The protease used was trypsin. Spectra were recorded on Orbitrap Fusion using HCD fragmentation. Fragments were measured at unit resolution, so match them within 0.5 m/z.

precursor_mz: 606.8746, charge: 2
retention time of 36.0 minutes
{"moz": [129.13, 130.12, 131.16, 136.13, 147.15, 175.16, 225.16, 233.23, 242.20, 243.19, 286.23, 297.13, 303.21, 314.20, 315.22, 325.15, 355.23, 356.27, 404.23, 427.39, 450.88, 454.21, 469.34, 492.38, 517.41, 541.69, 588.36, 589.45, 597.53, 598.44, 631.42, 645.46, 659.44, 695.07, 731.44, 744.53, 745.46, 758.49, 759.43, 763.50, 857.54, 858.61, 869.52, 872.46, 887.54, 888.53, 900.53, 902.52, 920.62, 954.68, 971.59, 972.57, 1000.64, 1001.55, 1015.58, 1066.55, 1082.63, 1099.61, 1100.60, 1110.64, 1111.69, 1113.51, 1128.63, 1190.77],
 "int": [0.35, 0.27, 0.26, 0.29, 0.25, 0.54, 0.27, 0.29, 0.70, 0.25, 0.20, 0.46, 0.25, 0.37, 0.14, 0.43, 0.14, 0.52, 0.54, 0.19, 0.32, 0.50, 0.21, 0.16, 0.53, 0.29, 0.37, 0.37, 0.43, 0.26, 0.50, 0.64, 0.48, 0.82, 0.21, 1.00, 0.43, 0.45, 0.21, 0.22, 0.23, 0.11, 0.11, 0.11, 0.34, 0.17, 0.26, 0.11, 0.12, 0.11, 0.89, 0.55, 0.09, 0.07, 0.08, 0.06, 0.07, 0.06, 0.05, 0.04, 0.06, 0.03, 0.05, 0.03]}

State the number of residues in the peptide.
Number of residues: 10.

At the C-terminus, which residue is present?
K = lysine.

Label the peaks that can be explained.
- y1, 147.15
- y2, 303.21
- y5, 631.42
- y6, 744.53
- y7, 857.54
- y8, 971.59
- y9, 1099.61
- b2, 242.20
- b3, 356.27
- b4, 469.34
- b9, 1066.55
- y1-H2O, 129.13
- y2-NH3, 286.23
- y8-NH3, 954.68
- y9-NH3, 1082.63
- b2-NH3, 225.16
- y6 iso1, 745.46
- y7 iso1, 858.61
- y8 iso1, 972.57

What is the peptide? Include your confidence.
LQNILSQLRK
P(correct): 0.99

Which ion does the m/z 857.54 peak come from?
m/z 857.54: y7, the last 7 residues (ILSQLRK), charge 1+.

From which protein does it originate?
Chromodomain-helicase-DNA-binding protein 1-like (CHD1L, Q86WJ1), residues 311 to 320.

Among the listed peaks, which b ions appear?
b2, b3, b4 and b9.

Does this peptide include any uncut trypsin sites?
Total missed: 1 (after R9).